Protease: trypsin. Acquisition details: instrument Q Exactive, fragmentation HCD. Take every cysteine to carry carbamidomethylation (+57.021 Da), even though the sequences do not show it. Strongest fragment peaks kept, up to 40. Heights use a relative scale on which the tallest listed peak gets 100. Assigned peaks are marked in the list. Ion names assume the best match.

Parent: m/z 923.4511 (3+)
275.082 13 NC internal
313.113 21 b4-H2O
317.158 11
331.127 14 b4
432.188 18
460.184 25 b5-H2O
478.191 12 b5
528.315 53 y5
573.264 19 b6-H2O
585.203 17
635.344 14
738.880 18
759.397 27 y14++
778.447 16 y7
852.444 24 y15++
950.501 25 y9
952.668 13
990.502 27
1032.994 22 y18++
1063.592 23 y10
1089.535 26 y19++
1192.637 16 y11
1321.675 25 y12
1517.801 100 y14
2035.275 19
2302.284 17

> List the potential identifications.
DGGTFLLNCSWPVEEIGDHLPGQVK, 0.99

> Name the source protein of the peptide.
Pyruvate:ferredoxin oxidoreductase (nifJ, B0MBA7, Anaerostipes caccae), residues 502 to 526.